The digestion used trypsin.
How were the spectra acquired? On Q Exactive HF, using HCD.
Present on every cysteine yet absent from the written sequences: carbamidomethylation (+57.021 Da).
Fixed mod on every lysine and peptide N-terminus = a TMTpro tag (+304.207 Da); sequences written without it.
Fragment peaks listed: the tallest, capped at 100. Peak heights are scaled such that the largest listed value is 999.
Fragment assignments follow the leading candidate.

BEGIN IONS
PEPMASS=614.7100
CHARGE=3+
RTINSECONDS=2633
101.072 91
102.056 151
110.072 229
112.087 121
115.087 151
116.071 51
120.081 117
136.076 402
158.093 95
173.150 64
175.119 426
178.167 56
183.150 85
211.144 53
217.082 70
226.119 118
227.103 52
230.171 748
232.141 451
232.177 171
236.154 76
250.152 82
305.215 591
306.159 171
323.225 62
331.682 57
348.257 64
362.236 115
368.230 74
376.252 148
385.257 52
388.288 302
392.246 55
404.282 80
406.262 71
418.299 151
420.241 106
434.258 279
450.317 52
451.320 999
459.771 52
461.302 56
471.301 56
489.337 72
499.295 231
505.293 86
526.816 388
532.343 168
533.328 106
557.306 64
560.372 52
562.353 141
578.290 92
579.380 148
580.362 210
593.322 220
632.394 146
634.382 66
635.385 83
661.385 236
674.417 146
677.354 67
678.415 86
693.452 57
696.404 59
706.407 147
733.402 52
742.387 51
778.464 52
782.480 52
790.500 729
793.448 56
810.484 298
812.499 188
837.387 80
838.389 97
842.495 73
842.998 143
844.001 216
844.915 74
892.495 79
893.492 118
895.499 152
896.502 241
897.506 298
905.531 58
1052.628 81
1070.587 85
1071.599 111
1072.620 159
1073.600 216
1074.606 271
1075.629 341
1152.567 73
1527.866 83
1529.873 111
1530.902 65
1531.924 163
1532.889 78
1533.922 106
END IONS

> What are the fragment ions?
immonium E 102.056, cleaved tag 305.215, a(1) 406.262, b(1) 434.258, y(1) 451.320, b(2) 505.293, b(4) 2+ 526.816, y(2)-H2O 562.353, y(2) 580.362, y(3) 693.452, b(7) 2+ 696.404, y(4) 790.500, y(5) 905.531, b(4) 1052.628

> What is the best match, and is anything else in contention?
1. EAKDPLEK (0.99)

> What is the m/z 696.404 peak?
What appears at m/z 696.404 is b(7) 2+, namely the first 7 residues (EAKDPLE), charge 2+.

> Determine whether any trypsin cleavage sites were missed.
1, after K3.

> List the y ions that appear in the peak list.
y1, y2, y3, y4 and y5.